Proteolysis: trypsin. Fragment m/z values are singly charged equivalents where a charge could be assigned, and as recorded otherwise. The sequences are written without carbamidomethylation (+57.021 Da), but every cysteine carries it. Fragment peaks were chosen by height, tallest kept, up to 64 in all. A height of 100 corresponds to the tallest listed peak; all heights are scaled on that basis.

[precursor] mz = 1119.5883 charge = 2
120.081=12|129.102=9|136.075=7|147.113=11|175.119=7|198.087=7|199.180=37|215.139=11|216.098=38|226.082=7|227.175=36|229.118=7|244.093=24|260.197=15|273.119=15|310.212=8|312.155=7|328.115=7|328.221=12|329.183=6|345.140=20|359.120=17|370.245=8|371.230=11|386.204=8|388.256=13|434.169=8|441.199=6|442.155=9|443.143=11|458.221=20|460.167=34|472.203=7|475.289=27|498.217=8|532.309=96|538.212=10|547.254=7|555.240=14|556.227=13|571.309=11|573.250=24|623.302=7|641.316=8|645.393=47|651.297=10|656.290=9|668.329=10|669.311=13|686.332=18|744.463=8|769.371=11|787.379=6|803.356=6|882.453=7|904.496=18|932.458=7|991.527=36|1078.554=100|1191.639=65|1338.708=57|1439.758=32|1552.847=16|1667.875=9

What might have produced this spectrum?
1. ILTNEDLTFLSSCVIGSQIK - very high, 99%

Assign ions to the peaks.
1078.554 = y10 | 532.309 = y5 | 1191.639 = y11 | 1338.708 = y12 | 645.393 = y6 | 216.098 = internal-TN | 199.180 = a2 | 227.175 = b2 | 991.527 = y9 | 460.167 = internal-TNED | 1439.758 = y13 | 475.289 = y4 | 244.093 = internal-NE | 345.140 = internal-TNE | 904.496 = y8 | 686.332 = b6 | 359.120 = internal-NED | 1552.847 = y14 | 260.197 = y2 | 273.119 = internal-GSQ | 669.311 = b6-NH3 | 388.256 = y3 | 120.081 = F immonium | 328.221 = b3 | 371.230 = y3-NH3 | 215.139 = internal-LT | 147.113 = y1 | 571.309 = b5 | 668.329 = b6-H2O | 1667.875 = y15 | 129.102 = y1-H2O | 744.463 = y7 | 370.245 = y3-H2O | 386.204 = internal-IGSQ | 434.169 = internal-SSCV | 310.212 = b3-H2O | 882.453 = b8-H2O | 198.087 = internal-TN-H2O | 226.082 = internal-NE-H2O | 472.203 = internal-NEDL | 229.118 = internal-DL | 329.183 = internal-LTN

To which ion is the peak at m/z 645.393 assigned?
Peak at m/z 645.393, assigned y6: the last 6 residues (IGSQIK), charge 1+.